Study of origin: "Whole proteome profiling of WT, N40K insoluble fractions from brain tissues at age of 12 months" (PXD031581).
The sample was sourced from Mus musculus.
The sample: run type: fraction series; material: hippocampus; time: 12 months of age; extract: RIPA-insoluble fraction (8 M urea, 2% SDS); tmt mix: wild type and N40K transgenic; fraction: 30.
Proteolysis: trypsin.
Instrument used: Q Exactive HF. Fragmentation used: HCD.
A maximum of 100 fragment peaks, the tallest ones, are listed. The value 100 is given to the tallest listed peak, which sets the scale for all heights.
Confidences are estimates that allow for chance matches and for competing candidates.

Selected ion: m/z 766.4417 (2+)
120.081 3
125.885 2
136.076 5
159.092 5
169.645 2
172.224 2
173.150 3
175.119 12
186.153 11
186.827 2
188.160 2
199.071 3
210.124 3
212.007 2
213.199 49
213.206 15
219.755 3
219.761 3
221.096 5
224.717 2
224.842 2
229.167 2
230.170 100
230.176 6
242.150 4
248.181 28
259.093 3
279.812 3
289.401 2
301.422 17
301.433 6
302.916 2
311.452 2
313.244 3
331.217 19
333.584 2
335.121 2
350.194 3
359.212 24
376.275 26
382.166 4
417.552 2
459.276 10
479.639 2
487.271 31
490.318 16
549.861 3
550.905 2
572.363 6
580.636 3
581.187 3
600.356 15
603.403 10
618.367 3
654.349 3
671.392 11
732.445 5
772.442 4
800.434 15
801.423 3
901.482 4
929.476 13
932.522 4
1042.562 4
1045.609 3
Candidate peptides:
* [TMT6plex]-EQLAEELNK[TMT6plex], firm, 99%
Mods: a TMT 6/10/11-plex tag on the N-terminus and a TMT 6/10/11-plex tag on K9
Elemental formula: C61[13C]8H116N14[15N]2O22
Monoisotopic mass: 1530.8659 Da
Error: +1.9 ppm
Cleavages seen: 8 of 8
Organism: Mus musculus
Neutral mass: 1530.869 Da
Ions assigned:
230.170  intact tag
487.271  b2
376.275  y1
359.212  b1
331.217  a1
490.318  y2
600.356  b3
800.434  b5
929.476  b6
671.392  b4
459.276  a2
603.403  y3
572.363  a3
732.445  y4
932.522  y6
772.442  a5
1042.562  b7
901.482  a6
1045.609  y7